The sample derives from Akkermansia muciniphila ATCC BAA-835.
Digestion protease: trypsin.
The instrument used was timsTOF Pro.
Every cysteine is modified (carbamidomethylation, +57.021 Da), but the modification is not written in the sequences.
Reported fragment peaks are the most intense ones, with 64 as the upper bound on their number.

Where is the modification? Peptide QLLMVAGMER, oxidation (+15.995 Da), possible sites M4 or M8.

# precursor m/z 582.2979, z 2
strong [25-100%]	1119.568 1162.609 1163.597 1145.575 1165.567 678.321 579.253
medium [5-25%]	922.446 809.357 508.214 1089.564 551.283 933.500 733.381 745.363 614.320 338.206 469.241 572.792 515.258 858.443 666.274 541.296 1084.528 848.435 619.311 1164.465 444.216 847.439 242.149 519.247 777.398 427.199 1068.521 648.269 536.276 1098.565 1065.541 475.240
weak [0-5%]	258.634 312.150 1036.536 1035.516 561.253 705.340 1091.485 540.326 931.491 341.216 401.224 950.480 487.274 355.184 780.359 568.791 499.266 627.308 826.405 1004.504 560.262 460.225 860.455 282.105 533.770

M8 is the site: QLLMVAGM[Oxidation]ER. y4 at 508.214, y5 at 579.253 and y6 at 678.321 can be explained by M8 but not by M4.

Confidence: 0.99
Ion assignments: 508.21 = y4 | 579.25 = y5 | 678.32 = y6 | 809.36 = y7 | 922.45 = y8 | 1035.52 = y9 | 242.15 = b2 | 444.22 = y4-CH4SO | 515.26 = y5-CH4SO | 614.32 = y6-CH4SO | 745.36 = y7-CH4SO | 858.44 = y8-CH4SO | 338.21 = b3-NH3 | 469.24 = b4-NH3